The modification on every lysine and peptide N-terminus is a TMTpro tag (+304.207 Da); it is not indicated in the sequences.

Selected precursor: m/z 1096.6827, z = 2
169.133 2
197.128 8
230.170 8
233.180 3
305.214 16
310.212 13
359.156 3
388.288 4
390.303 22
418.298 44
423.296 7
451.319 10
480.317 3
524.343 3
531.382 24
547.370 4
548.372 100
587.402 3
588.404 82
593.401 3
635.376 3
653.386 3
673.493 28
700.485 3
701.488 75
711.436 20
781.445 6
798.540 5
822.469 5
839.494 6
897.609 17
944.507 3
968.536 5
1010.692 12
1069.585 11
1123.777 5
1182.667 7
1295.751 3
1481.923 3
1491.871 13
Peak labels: 169.133 internal PV-CO, 197.128 internal PV, 305.214 whole tag, 310.212 internal IPV, 359.156 internal TEQ, 390.303 a1, 418.298 b1, 423.296 internal IPVI, 451.319 y1, 524.343 internal PVIIT, 531.382 b2, 548.372 y2, 588.404 b3, 653.386 internal PVIITE, 673.493 a4, 701.488 b4, 711.436 y3, 798.540 b5, 822.469 y4-NH3, 839.494 y4, 897.609 b6, 968.536 y5, 1010.692 b7, 1069.585 y6, 1123.777 b8, 1182.667 y7, 1295.751 y8, 1481.923 b11, 1491.871 y10
What it could be: {"ILGIPVIITEQYPK": "99%"}
Monoisotopic mass: 2191.3477 Da | Error: +1.4 ppm | Intensity explained: 93% | Bonds covered: 13 of 13 | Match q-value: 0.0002 | Observed mass: 2191.351 Da

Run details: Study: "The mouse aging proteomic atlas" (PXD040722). The sample analysed here came from Mus musculus. Conditions of this sample: strain: C57BL/6J; genotype: wild type; mixed in run: ages 6, 15, 24 and 30 months. Protease used: trypsin. Spectrometer: Orbitrap Fusion Lumos.